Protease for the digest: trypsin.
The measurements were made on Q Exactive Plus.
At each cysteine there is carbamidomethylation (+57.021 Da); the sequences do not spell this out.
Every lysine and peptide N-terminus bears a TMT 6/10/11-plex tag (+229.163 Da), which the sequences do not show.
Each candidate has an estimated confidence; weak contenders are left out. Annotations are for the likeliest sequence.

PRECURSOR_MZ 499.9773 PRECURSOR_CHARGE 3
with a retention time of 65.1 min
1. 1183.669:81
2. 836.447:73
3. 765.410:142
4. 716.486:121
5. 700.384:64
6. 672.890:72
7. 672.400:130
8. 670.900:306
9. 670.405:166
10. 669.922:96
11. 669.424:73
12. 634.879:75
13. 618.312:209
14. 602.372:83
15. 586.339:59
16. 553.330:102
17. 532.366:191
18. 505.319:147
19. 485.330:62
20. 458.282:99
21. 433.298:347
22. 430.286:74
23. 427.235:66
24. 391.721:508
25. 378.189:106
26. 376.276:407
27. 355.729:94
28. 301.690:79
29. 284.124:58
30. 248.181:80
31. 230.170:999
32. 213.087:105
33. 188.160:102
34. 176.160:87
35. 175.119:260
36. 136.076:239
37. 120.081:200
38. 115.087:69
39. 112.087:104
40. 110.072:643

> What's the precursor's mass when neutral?
From (m/z − 1.00728) × 3 we get 1496.910 Da.

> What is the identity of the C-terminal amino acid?
The residue is lysine (K).

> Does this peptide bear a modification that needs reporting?
Modifications to report: none.

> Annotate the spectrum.
112.087 R-NH3 immonium | 230.170 tag ion | 284.124 internal PDA | 376.276 y1 | 391.721 b5^2+ | 427.235 b6^2+ | 433.298 y2 | 532.366 y3 | 553.330 b3-NH3 | 716.486 y5 | 765.410 b5-NH3 | 836.447 b6-NH3

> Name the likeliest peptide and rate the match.
PSRPDALVGK, secure, 99%

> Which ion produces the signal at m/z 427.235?
Identity of m/z 427.235: b6^2+ - the first 6 residues (PSRPDA), charge 2+.